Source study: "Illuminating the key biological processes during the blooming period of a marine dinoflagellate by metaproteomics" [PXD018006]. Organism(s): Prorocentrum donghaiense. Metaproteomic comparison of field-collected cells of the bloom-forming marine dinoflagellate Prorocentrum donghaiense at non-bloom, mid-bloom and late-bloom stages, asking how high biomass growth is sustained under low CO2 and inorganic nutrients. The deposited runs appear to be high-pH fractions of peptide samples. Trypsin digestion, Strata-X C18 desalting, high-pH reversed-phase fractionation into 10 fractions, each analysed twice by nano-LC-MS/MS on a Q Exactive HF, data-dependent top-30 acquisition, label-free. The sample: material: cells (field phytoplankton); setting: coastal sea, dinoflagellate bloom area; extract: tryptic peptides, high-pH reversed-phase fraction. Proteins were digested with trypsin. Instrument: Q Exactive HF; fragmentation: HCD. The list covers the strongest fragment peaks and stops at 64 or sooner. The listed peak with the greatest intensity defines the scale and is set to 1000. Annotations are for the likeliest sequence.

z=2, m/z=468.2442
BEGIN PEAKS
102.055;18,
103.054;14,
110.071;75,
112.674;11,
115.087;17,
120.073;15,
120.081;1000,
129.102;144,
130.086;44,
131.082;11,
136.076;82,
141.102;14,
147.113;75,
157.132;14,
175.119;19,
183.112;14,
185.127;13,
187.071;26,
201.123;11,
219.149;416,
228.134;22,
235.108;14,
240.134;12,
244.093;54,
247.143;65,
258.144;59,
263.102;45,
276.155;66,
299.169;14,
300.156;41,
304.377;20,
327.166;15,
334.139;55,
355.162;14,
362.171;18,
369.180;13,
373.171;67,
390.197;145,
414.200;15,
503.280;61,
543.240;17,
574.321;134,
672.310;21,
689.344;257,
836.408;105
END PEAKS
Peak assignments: 147.113: y1 +K | 276.155: y2 +E | 390.197: y3 +N | 503.280: y4 +L | 574.321: y5 +A | 689.344: y6 +D | 836.408: y7 +F | 247.143: b2 +VF | 362.171: b3 +D | 129.102: y1-H2O | 130.086: y1-NH3 | 258.144: y2-H2O | 373.171: y3-NH3 | 219.149: a2 | 157.132: internal AL-CO | 185.127: internal AL | 187.071: internal DA | 228.134: internal LN | 235.108: internal FD-CO | 244.093: internal NE | 263.102: internal FD | 299.169: internal ALN | 300.156: internal DAL | 334.139: internal FDA | 414.200: internal DALN | 102.055: imm E | 120.081: imm F
Candidate: VFDALNEK, 99%
Theoretical neutral mass: 934.4760 Da | Precursor error: -2.3 ppm | Share of listed intensity explained: 88% | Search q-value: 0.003 | Neutral mass: 934.474 Da | Residues whose order the peaks leave open: none